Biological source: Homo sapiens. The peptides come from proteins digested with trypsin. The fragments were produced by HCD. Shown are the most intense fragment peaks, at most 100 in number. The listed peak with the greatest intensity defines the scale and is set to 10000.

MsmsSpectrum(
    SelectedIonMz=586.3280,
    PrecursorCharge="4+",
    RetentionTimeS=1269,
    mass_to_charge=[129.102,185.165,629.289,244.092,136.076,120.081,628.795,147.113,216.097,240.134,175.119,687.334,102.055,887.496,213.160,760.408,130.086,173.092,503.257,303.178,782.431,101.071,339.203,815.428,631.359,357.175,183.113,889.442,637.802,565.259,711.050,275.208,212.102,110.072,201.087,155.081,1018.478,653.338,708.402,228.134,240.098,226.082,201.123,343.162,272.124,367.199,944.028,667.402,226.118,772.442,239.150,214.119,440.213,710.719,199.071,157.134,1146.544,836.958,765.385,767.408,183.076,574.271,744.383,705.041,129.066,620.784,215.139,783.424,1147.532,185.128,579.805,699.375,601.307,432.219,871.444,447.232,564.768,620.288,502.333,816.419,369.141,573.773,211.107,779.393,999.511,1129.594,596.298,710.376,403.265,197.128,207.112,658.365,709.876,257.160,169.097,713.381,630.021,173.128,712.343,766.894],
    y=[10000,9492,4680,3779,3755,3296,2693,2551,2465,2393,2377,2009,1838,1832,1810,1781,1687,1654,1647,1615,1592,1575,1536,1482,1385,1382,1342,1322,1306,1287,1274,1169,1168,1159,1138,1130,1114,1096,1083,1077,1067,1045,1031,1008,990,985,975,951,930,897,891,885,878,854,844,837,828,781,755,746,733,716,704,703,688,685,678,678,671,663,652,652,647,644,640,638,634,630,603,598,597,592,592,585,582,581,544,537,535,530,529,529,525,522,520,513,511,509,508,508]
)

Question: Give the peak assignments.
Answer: 101.071 is imm(Q), 102.055 is imm(E), 129.102 is y1-H2O, 130.086 is y1-NH3, 147.113 is y1, 185.165 is a2, 213.160 is b2, 275.208 is y2, 343.162 is VNE internal, 357.175 is NEL internal, 403.265 is y3, 502.333 is y4, 708.402 is y12++, 710.719 is y18+++, 711.050 is y18+++ isotope, 772.442 is y13++, 783.424 is b14-NH3++, 836.958 is y14++, 871.444 is y7-NH3, 887.496 is y15++, 944.028 is y16++, 999.511 is y8-NH3

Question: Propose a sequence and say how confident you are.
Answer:
* LVNELTEKTGKLQQEEVQKK 99%

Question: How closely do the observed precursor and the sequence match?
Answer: Expected m/z 586.3286; deviation -1.0 ppm.

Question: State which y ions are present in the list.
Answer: y1, y2, y3, y4, y12, y13, y14, y15, y16 and y18.